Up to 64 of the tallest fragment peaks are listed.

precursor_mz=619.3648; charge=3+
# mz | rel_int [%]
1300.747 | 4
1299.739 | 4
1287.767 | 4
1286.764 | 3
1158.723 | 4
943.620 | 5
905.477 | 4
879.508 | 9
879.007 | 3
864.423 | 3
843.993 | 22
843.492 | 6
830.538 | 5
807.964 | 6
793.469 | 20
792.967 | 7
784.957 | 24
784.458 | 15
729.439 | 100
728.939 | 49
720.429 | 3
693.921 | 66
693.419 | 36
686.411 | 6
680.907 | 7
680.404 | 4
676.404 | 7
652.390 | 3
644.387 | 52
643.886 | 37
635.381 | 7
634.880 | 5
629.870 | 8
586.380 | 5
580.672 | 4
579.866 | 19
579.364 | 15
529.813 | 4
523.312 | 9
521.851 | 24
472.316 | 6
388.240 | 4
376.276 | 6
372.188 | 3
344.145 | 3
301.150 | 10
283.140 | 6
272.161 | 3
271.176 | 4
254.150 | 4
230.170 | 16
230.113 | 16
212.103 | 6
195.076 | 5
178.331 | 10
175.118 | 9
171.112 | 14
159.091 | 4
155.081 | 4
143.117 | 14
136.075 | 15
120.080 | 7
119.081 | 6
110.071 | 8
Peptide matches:
1. VATQAVEDVLNIAK(tmt)R (99%)
Monoisotopic mass: 1855.0730 Da; Bond coverage: 11 of 14; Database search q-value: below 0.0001; Organism: Homo sapiens; Measured neutral mass: 1855.073 Da
Peak annotations:
| m/z | ion |
|---|---|
| 644.39 | y9^2+ iso1 |
| 728.94 | y11^2+ |
| 643.89 | y9^2+ |
| 693.42 | y10^2+ |
| 521.85 | y7^2+ |
| 784.96 | y12-17^2+ iso1 |
| 579.87 | y8^2+ iso1 |
| 230.17 | cleaved tag |
| 579.36 | y8^2+ |
| 784.46 | y12-17^2+ |
| 171.11 | b2 |
| 143.12 | a2 |
| 301.15 | internal ATQ |
| 175.12 | y1 |
| 635.38 | y9-18^2+ iso1 |
| 792.97 | y12^2+ |
| 472.32 | y6^2+ |
| 283.14 | internal ATQ-18 |
| 843.49 | y13^2+ |
| 634.88 | y9-18^2+ |
| 830.54 | y5 |
| 943.62 | y6 |
| 254.15 | b3-18 |
| 1287.77 | y9 iso1 |
| 344.15 | internal VED |
| 372.19 | internal ATQA |
| 720.43 | y11-17^2+ |
| 1286.76 | y9 |
| 879.01 | y14^2+ |
| 272.16 | b3 |

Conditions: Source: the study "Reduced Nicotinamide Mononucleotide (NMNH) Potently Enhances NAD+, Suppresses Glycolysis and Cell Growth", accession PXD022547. Taxonomy: Homo sapiens. The study tests whether reduced nicotinamide mononucleotide (NMNH) raises NAD+ and NADH more strongly than NMN and how it affects glycolysis, the TCA cycle and cell growth. Proteomics of human cultured cells treated with NMNH or control used TMT sixplex labelling, so each run holds a mix of conditions, apparently split into HPLC fractions. The sample: material: cultured cells. The enzyme used for digestion was trypsin. These are HCD spectra acquired on Orbitrap Fusion Lumos.